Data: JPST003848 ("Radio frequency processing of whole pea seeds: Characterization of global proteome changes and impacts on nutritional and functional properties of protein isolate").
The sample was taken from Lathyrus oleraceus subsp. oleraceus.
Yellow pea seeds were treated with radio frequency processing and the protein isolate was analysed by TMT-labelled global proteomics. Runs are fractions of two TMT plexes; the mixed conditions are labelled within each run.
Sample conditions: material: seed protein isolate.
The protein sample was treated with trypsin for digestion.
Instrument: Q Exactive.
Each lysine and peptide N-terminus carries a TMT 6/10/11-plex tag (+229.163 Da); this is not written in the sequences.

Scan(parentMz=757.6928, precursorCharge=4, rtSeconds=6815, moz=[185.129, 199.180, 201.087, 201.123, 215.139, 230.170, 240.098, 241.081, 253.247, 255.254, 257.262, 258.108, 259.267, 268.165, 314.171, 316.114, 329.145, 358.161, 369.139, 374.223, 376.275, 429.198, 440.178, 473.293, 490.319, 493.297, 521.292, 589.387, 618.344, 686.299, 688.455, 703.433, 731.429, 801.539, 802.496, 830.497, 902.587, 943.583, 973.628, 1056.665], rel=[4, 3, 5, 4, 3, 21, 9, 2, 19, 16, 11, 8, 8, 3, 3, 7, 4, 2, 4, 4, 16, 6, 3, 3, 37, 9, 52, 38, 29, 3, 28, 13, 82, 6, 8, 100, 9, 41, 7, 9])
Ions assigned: y1 +K = 376.275 | y2 +N = 490.319 | y3 +V = 589.387 | y4 +V = 688.455 | y5 +L = 801.539 | y6 +T = 902.587 | y7 +A = 973.628 | b2 +SG = 374.223 | b3 +F = 521.292 | b4 +P = 618.344 | b5 +I = 731.429 | b6 +V = 830.497 | b7 +I = 943.583 | b8 +I = 1056.665 | y2-NH3 = 473.293 | a3 = 493.297 | a5 = 703.433 | internal-IA = 185.129 | internal-AE = 201.087 | internal-TL = 215.139 | internal-EQ-H2O = 240.098 | internal-EQ = 258.108 | internal-IAE = 314.171 | internal-AED = 316.114 | internal-QEA = 329.145 | internal-EDI = 358.161 | internal-IAED = 429.198 | tag ion = 230.170
Rank 1: SGFPIVIIAEDIEQEALATLVVNK
ID confidence: very strong, 99%
Explained intensity: 87%; Stretches of unproven order: S1-G2, A9-L17